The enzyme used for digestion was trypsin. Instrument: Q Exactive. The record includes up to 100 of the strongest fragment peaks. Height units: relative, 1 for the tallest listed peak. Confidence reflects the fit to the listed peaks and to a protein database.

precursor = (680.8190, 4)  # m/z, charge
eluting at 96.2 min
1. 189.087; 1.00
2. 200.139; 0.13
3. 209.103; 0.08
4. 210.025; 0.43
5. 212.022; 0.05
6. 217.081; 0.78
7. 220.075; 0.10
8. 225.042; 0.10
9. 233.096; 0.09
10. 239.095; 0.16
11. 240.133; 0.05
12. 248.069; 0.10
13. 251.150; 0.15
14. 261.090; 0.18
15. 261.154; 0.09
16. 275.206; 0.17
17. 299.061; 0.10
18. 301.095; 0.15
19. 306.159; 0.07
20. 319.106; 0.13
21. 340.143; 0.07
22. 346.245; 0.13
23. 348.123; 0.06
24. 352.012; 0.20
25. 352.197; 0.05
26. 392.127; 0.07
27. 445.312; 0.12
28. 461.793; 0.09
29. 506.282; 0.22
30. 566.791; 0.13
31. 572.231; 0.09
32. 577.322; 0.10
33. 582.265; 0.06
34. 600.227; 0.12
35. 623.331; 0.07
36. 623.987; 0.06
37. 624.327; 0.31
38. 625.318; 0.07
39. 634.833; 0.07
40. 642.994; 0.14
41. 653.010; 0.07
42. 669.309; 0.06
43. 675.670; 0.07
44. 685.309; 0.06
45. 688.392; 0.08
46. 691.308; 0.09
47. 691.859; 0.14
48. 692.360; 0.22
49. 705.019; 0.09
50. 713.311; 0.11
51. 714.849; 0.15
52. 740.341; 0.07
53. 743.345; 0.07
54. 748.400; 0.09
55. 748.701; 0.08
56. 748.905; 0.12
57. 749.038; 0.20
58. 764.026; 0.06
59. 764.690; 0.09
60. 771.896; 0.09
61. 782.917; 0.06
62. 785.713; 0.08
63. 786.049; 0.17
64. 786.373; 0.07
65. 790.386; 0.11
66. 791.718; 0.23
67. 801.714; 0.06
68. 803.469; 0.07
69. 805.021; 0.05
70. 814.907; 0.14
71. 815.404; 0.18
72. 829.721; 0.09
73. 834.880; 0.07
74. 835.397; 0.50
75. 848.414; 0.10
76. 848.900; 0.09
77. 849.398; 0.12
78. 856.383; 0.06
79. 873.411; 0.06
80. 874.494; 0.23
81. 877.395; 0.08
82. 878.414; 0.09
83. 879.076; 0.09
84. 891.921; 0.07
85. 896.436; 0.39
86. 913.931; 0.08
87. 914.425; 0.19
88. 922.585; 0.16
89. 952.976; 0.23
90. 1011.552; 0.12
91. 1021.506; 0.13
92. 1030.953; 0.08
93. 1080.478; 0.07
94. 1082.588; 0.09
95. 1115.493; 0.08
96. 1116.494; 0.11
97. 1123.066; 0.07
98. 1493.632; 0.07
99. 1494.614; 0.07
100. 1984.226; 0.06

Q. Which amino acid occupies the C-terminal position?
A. K = lysine.

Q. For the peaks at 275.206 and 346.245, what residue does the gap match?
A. Observed 71.039, residue mass 71.037, matched to alanine (A).

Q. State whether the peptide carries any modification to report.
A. Yes, record carbamidomethylation on C12.

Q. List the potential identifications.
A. SEMEMAHLYSLC[+57.0215]DAAHAQTEVAKK
Estimated confidence: 0.99

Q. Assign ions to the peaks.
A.
- a2, 189.09
- b2, 217.08
- y2, 275.21
- MAH internal, 340.14
- y3, 346.25
- b3, 348.12
- MEM internal, 392.13
- y4, 445.31
- y9++, 506.28
- y11++, 577.32
- y12++, 634.83
- y19+++, 705.02
- y13++, 714.85
- y20+++, 748.70
- y20+++ isotope, 749.04
- y21+++, 791.72
- y7, 803.47
- y15++, 814.91
- y15++ isotope, 815.40
- y22+++, 835.40
- y8, 874.49
- y23+++, 878.41
- y16++, 896.44
- y17++, 952.98
- y9, 1011.55
- y18++, 1021.51
- y10, 1082.59

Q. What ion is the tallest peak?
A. At m/z 189.087 the ion is a2, which denotes the first 2 residues (SE), charge 1+, minus CO.

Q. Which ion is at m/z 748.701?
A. For m/z 748.701, the assignment is y20+++: the last 20 residues (MAHLYSLCDAAHAQTEVAKK), charge 3+.

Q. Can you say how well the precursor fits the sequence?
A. The m/z calculates to 680.8174, so the error is +2.4 ppm.

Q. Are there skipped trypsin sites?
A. Cleavage did not occur after K23; the total is 1.